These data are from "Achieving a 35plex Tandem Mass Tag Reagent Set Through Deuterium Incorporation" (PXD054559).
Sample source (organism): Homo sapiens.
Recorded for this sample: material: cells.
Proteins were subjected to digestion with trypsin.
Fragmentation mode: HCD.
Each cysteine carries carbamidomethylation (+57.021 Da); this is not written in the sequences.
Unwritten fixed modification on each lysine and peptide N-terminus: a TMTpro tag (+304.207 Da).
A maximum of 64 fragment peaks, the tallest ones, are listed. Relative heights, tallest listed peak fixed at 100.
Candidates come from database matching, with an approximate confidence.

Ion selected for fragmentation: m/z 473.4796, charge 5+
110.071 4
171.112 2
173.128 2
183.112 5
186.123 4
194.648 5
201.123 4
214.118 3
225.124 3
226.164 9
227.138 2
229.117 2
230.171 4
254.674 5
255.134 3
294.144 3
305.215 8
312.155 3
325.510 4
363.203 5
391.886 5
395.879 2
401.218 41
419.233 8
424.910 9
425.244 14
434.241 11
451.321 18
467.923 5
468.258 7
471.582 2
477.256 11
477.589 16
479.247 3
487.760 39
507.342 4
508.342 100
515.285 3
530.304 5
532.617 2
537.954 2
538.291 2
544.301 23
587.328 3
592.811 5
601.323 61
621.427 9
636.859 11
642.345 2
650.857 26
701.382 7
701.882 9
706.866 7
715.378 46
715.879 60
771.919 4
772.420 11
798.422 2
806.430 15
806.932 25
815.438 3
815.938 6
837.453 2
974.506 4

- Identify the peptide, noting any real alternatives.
  RDFNHINVELSLLGK
Conf.: high, 99%

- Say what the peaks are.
  110.071: imm. H
171.112: LG internal
173.128: LS-CO internal
183.112: LS-H2O internal
186.123: NV-CO internal
201.123: LS internal
214.118: NV internal
226.164: y1++
229.117: VE internal
254.674: y2++
305.215: whole tag
325.510: b5+++
363.203: b6+++
401.218: b7+++
419.233: b4++
434.241: b8+++
451.321: y1
477.256: b9+++
477.589: b9+++ M+1
479.247: b5-NH3++
487.760: b5++
508.342: y2
544.301: b6++
592.811: b7-NH3++
601.323: b7++
621.427: y3
642.345: b8-NH3++
650.857: b8++
706.866: b9-NH3++
715.378: b9++
715.879: b9++ M+1
771.919: b10++
806.430: b11-H2O++
806.932: b11-H2O++ M+1
815.438: b11++
837.453: b4
974.506: b5